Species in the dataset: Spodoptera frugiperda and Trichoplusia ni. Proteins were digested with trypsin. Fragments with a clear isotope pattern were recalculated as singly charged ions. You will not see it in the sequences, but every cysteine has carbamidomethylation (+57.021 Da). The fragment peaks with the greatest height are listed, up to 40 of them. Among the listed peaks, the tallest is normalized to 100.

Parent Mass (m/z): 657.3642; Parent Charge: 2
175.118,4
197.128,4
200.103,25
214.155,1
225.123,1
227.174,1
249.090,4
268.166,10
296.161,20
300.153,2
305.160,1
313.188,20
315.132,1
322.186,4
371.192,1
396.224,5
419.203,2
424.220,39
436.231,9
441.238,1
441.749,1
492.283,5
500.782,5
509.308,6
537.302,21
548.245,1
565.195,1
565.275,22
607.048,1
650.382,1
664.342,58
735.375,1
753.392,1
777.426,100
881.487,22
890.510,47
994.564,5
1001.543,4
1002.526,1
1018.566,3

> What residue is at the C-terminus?
Arginine, R.

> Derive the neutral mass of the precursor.
1312.714 Da [(m/z − 1.00728) × 2].

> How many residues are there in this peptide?
The peptide is 11 residues long.

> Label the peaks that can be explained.
175.118: y(1), 322.186: y(2), 436.231: y(3), 565.275: y(4), 664.342: y(5), 777.426: y(6), 890.510: y(7), 1018.566: y(8), 225.123: b(2), 296.161: b(3), 424.220: b(4), 537.302: b(5), 650.382: b(6), 305.160: y(2)-17, 419.203: y(3)-17, 548.245: y(4)-17, 1001.543: y(8)-17, 500.782: y(8)-18^2, 197.128: a(2), 268.166: a(3), 396.224: a(4), 509.308: a(5), 200.103: internal AQ, 227.174: internal II, 313.188: internal LAQ

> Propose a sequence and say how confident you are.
{"(-17.03)-QLAQIIVENFR": 0.85, "(-17.03)-QLAQLIVENFR": 0.10}
These differ only by I and L, which have the same mass.

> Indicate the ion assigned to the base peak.
m/z 777.426, ion y(6), the last 6 residues (IVENFR), charge 1+.

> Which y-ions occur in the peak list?
y1, y2, y3, y4, y5, y6, y7 and y8.

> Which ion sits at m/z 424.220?
m/z 424.220 is due to b(4), that is, the first 4 residues (QLAQ), charge 1+.

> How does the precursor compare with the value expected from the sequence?
Calculation gives m/z 657.3642, hence an error of -0.1 ppm.